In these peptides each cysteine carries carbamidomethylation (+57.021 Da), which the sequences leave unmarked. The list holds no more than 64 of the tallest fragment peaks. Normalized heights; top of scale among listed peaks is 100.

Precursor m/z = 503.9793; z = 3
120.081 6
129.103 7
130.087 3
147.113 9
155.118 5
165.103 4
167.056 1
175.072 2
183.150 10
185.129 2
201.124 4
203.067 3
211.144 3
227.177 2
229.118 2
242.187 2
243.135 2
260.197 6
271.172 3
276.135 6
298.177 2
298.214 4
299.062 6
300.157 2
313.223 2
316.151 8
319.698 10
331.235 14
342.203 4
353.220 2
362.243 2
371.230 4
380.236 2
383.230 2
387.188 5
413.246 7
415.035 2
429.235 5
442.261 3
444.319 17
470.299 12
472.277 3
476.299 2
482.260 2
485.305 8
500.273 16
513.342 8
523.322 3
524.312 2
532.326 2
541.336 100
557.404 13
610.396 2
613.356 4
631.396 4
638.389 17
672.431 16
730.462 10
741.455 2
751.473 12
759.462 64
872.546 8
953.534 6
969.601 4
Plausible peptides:
1) KLEVAPISDIIAIK, probability 99%
Monoisotopic mass: 1508.9178 Da | Backbone bonds with an ion: 12 of 13 | Protein match: Electron transfer flavoprotein subunit alpha, mitochondrial (ETFA, P13804) | Protein positions: 126-139 | Observed mass: 1508.916 Da | Stretches of unproven order: K1-L2
Ion assignments:
120.081 6 ?
129.103 7 y1-H2O
130.087 3 y1-NH3
147.113 9 y1
155.118 5 ?
165.103 4 ?
167.056 1 ?
175.072 2 int. SD-CO
183.150 10 int. PI-CO
185.129 2 int. IA
201.124 4 int. IS
203.067 3 int. SD
211.144 3 int. PI
227.177 2 int. II
229.118 2 int. EV
242.187 2 b2
243.135 2 int. LE
260.197 6 y2
271.172 3 b5^2
276.135 6 ?
298.177 2 int. PIS
298.214 4 int. IIA
299.062 6 ?
300.157 2 int. EVA
313.223 2 y3-H2O
316.151 8 int. ISD
319.698 10 b6^2
331.235 14 y3
342.203 4 int. LEV
353.220 2 b3-H2O
362.243 2 ?
371.230 4 b3
380.236 2 y7^2
383.230 2 ?
387.188 5 ?
413.246 7 ?
415.035 2 ?
429.235 5 int. ISDI
442.261 3 ?
444.319 17 y4
470.299 12 b4
472.277 3 ?
476.299 2 y9-H2O^2
482.260 2 ?
485.305 8 y9^2
500.273 16 ?
513.342 8 a5
523.322 3 b5-H2O
524.312 2 b5-NH3
532.326 2 ?
541.336 100 b5
557.404 13 y5
610.396 2 a6
613.356 4 ?
631.396 4 ?
638.389 17 b6
672.431 16 y6
730.462 10 ?
741.455 2 y7-H2O
751.473 12 b7
759.462 64 y7
872.546 8 y8
953.534 6 b9
969.601 4 y9

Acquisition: Organism: Homo sapiens. Spectra were acquired by HCD fragmentation.